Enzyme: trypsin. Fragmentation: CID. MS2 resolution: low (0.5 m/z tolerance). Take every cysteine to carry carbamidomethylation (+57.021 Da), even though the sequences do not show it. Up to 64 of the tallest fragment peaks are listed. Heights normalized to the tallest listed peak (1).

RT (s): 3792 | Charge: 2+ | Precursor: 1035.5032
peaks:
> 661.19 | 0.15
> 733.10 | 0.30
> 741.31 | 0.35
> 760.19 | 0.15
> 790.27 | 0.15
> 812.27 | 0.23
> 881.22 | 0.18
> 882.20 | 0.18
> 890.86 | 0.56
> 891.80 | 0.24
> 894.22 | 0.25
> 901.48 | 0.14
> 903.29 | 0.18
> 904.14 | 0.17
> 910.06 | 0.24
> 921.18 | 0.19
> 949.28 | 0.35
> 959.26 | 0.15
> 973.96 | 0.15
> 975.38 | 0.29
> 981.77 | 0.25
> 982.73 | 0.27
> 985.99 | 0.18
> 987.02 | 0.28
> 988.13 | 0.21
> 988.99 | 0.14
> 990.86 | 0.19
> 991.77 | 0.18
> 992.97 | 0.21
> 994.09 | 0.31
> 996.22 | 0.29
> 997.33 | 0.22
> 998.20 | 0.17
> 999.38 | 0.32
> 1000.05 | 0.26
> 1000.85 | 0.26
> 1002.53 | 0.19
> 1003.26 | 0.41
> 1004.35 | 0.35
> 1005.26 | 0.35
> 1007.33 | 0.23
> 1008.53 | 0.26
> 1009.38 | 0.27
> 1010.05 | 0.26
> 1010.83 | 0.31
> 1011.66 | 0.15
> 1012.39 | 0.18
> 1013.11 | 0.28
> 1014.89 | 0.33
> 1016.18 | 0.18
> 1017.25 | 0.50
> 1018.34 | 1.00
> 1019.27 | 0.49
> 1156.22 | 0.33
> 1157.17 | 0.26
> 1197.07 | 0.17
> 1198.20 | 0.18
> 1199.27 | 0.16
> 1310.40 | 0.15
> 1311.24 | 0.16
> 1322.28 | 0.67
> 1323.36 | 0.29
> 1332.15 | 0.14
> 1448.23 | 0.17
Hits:
#1 GDFEVVLITSDRDEEAFK	90%
PTMs: none
Elemental formula: C91H140N22O33
Calculated mass: 2068.9953 Da
Cleavages seen: 1 of 17
Stretches of unproven order: G1-S10, D11-K18
Fragment assignments:
  1009.38 y8